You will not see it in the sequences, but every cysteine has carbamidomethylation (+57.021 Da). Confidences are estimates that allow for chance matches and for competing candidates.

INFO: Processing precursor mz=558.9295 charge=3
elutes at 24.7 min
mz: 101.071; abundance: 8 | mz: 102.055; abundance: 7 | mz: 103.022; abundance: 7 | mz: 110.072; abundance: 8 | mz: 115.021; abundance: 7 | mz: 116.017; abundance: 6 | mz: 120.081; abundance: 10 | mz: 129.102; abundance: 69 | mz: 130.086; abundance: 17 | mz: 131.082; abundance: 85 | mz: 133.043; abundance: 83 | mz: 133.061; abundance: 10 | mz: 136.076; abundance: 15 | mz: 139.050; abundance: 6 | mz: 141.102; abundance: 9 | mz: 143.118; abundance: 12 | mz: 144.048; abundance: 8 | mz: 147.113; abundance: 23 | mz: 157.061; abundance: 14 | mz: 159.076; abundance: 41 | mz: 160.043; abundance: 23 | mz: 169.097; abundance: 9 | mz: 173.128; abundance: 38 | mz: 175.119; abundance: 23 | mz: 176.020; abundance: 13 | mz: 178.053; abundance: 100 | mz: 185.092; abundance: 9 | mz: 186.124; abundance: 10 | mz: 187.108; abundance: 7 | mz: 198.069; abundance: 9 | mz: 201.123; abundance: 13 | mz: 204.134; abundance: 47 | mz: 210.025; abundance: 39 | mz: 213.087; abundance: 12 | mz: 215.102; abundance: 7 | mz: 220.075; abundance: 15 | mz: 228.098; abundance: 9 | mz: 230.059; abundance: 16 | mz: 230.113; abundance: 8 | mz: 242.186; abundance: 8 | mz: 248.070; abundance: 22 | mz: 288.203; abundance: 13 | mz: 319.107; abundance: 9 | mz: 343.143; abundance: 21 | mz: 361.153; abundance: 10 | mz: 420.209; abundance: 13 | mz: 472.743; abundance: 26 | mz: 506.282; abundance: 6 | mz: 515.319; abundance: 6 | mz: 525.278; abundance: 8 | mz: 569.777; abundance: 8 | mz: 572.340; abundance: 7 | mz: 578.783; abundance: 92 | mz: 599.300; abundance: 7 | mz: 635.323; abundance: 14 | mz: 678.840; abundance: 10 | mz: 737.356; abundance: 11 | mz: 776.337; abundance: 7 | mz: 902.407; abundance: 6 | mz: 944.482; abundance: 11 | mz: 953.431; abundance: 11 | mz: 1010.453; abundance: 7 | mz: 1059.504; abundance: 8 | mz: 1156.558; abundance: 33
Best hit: SACSLPDGVRPDSEGK [secure, 99%]
Calculated mass: 1673.7679 Da
Mass error: -0.7 ppm
Measured neutral mass: 1673.767 Da
Order taken from the database: S1-A2, G8-D12, S13-E14
Ion assignments: imm(E) = 102.055, y1-H2O = 129.102, y1-NH3 = 130.086, a2 = 131.082, imm(C(cam)) = 133.043, y1 = 147.113, b2 = 159.076, y2-H2O = 186.124, y2-NH3 = 187.108, y2 = 204.134, b3 = 319.107, internal CSL-H2O = 343.143, internal CSL = 361.153, y4 = 420.209, y9^2+ = 472.743, internal PDGVR = 525.278, y11-H2O^2+ = 569.777, y11^2+ = 578.783, y12^2+ = 635.323, y13^2+ = 678.840, y9 = 944.482, y10 = 1059.504, y11 = 1156.558

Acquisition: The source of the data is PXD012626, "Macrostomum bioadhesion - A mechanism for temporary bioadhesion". Sample origin: Macrostomum lignano. Sample conditions: strain: DV1; material: adhesive footprints. Peptides were generated by digestion with trypsin. These are HCD spectra acquired on Q Exactive.